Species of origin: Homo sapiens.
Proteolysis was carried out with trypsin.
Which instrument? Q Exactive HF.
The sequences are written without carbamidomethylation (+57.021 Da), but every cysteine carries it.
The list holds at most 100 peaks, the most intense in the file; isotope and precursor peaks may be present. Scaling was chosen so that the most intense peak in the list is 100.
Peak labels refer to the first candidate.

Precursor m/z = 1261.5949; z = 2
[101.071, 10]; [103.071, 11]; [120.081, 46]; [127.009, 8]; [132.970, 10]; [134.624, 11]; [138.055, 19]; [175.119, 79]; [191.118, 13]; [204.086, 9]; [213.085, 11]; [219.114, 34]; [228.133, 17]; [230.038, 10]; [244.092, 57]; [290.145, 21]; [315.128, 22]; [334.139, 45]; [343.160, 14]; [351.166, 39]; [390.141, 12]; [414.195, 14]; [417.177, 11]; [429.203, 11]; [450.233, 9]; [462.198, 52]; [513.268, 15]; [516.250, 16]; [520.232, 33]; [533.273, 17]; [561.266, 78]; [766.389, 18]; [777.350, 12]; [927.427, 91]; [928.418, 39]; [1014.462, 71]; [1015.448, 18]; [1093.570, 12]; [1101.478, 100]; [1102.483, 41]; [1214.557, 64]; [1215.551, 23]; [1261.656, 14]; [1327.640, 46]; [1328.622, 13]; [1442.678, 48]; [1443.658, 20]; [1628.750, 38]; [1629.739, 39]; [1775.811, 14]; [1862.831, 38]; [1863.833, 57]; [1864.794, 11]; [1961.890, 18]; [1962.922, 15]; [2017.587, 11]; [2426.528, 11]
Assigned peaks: 175.12 y_1 +R, 290.15 y_2 +D, 520.23 y_4 +TE, 927.43 y_7 +PYF, 1014.46 y_8 +S, 1101.48 y_9 +S, 1214.56 y_10 +L, 1327.64 y_11 +L, 1442.68 y_12 +D, 1628.75 y_13 +W, 1775.81 y_14 +F, 1862.83 y_15 +S, 1961.89 y_16 +V, 219.11 b_2 +FA, 334.14 b_3 +D, 462.20 b_4 +Q, 561.27 b_5 +V, 191.12 a_2, 533.27 a_5, 228.13 QV internal, 244.09 DQ internal, 315.13 ADQ internal, 343.16 DQV internal, 414.20 ADQV internal, 101.07 Q immonium, 120.08 F immonium, 1102.48 y_9 isotope, 1215.55 y_10 isotope, 1863.83 y_15 isotope
Peptide: FADQVVSFWDLLSSPYFTEDR, 99%
Modified residues: none; Chemical formula: C118H164N26O36; Matched intensity: 73%; Bond coverage: 16 of 20; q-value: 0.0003; Protein: Epiplakin (EPPK1, P58107); Location: 1789-1809; Protein's organism: Homo sapiens; Measured neutral mass: 2521.175 Da; Order not shown by the fragments: F1-A2, P15-F17, T18-E19